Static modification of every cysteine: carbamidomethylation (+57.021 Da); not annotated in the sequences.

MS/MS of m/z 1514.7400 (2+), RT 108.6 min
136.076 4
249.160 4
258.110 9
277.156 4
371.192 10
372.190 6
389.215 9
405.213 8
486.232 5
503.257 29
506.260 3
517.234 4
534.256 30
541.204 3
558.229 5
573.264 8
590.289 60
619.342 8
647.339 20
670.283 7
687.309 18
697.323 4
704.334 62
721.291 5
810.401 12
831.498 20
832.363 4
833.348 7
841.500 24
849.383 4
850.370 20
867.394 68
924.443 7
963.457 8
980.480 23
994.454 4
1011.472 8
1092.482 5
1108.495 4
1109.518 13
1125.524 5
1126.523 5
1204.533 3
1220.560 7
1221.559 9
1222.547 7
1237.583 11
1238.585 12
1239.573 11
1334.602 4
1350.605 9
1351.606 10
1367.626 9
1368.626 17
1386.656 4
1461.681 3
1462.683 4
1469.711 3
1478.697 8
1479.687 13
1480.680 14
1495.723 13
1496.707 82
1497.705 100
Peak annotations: y12-NH3 13C 1497.705 | y12-NH3 1496.707 | y7 867.394 | y6 704.334 | y5 590.289 | int. YLQE 534.256 | y4 503.257 | y8 980.480 | y7-NH3 850.370 | y6-NH3 687.309 | y9 1109.518 | y12-H2O 1495.723 | y10 13C 1238.585 | y10 1237.583 | int. LQE 371.192 | int. QE 258.110 | y3 389.215 | y10-NH3 13C 1221.559 | int. YLQ 405.213 | y5-NH3 573.264 | y8-NH3 963.457 | y10-NH3 1220.560 | y3-NH3 372.190 | y4-NH3 486.232 | immonium Y 136.076 | y7-H2O 849.383 | int. YL-CO 249.160 | int. YL 277.156
Sequence: [+42.0106]-YEASILTHDSSIRYLQEIYNSNNQK
Posterior probability: 0.90
PTMs: acetylation on the N-terminus
Formula: C132H202N36O46
Calculated monoisotopic mass: 3027.4574 Da
Precursor error: +2.7 ppm
Explained intensity: 69%
From protein: Fibrinogen gamma chain (FGG, P02679)
Measured neutral mass: 3027.465 Da
Residues whose order the peaks leave open: Y1-L15, N23-K25

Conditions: Source organism: Homo sapiens. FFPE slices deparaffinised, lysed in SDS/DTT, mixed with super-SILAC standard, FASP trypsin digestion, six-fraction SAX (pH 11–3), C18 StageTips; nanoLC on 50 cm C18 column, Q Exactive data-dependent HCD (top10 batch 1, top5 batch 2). Sample conditions: material: formalin-fixed paraffin-embedded tumor tissue; clinical group: diffuse large B-cell lymphoma; mixed: patient tumor and super-SILAC cell line standard; extract: tryptic peptides, strong anion exchange fractionation. Cleavage enzyme: trypsin. Fragmentation was carried out by HCD.